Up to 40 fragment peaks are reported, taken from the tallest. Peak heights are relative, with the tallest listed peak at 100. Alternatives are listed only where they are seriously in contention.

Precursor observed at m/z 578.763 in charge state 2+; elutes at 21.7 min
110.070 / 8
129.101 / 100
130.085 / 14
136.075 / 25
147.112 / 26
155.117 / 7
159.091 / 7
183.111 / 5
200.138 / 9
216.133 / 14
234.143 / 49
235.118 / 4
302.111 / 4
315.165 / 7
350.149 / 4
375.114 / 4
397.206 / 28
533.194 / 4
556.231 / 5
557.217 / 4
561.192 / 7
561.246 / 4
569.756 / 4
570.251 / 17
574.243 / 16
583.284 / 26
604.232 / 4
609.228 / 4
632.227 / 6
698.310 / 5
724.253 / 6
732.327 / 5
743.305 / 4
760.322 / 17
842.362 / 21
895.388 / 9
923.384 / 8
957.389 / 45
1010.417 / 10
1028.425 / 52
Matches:
* KADGSDWYSK (confident, 99%)
Modifications: none; Chemical formula: C51H73N13O18; Bonds covered: 8 of 9; Taxon: Flavobacterium johnsoniae; Order not shown by the fragments: G4-S5
Identified fragments:
147.11 → y1
234.14 → y2
397.21 → y3
583.28 → y4
698.31 → y5
842.36 → y7
957.39 → y8
1028.43 → y9
200.14 → b2
315.17 → b3
574.24 → b6
760.32 → b7
923.38 → b8
1010.42 → b9
129.10 → y1-H2O
130.09 → y1-NH3
216.13 → y2-H2O
183.11 → b2-NH3
556.23 → b6-H2O
557.22 → b6-NH3
732.33 → a7
895.39 → a8
569.76 → p-H2O²⁺
570.25 → p-NH3²⁺
302.11 → DW internal
350.15 → WY internal
375.11 → DGSD internal
136.08 → imm(Y)
159.09 → imm(W)

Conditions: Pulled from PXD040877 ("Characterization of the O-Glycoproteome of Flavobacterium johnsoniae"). Sample origin: Flavobacterium johnsoniae UW101. The sample: strain: UW101; material: soluble fraction; extract: SDS-PAGE gel bands, trypsin digest. Peptides were generated by digestion with trypsin. The mass spectrometer used for acquisition was Orbitrap Fusion Lumos.